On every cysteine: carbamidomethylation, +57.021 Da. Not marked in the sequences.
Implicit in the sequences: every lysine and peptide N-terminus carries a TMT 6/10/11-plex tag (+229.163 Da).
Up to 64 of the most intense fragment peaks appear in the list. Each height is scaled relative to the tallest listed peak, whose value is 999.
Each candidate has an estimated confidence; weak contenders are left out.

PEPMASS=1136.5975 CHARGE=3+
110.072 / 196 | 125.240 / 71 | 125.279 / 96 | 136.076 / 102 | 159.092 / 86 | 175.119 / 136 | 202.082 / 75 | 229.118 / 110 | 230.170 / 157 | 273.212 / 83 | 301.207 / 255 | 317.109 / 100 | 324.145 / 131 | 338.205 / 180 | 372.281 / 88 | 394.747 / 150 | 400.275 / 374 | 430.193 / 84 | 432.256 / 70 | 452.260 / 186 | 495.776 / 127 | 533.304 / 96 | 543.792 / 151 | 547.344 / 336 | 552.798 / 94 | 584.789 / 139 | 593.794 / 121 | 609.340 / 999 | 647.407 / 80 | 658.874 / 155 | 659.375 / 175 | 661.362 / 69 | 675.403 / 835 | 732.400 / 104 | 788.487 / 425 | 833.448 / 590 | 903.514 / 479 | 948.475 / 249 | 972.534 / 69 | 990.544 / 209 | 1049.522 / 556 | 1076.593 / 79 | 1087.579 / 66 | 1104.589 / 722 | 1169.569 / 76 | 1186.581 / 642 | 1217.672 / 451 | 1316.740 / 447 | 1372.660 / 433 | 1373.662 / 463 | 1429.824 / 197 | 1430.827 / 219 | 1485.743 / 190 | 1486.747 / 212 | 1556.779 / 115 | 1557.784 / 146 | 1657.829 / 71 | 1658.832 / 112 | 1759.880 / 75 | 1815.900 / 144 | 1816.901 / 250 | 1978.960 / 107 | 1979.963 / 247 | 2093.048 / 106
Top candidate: AVFQIDSNLVIYGTTALWHTDTAQTTGVR - near certain
Modifications: only the fixed ones
Molecular formula: C150[13C]4H240N39[15N]O47
Precursor mass error: -0.5 ppm
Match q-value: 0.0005
Source protein: Mannan-binding lectin (MBL, G0XNX6)
Protein positions: 27-55
Organism: Gadus morhua
Precursor neutral mass: 3406.771 Da
Order not shown by the fragments: G13-T14, T26-V28
Interpreted peaks: 675.403 [b4], 1104.589 [b8], 1186.581 [y11], 833.448 [y8], 1049.522 [y10], 903.514 [b6], 1373.662 [y12 iso1], 1217.672 [b9], 1316.740 [b10], 1372.660 [y12], 788.487 [b5], 400.275 [b2], 547.344 [b3], 301.207 [b1], 1816.901 [y17 iso1], 948.475 [y9], 1979.963 [y18 iso1], 1430.827 [b11 iso1], 1486.747 [y13 iso1], 990.544 [b7], 1429.824 [b11], 110.072 [immonium H], 1485.743 [y13], 230.170 [whole tag], 1557.784 [y14 iso1], 1815.900 [y17], 584.789 [y11-H2O^2], 175.119 [y1], 324.145 [internal WH], 593.794 [y11^2], 1556.779 [y14], 1658.832 [y15 iso1], 229.118 [internal ID], 1978.960 [y18], 732.400 [y7], 136.076 [immonium Y], 317.109 [internal DSN], 533.304 [y5], 372.281 [a2], 159.092 [immonium W], 430.193 [internal IDSN], 273.212 [a1], 647.407 [a4], 1076.593 [a8], 202.082 [internal SN], 1657.829 [y15], 432.256 [y4], 661.362 [y6], 972.534 [b7-H2O]

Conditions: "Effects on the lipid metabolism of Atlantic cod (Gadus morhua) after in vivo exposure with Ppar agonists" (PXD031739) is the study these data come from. This one is from Gadus morhua. Experimental condition: material: liver. The peptides come from proteins digested with trypsin. The fragmentation method was HCD, and the measurements were made on Q Exactive.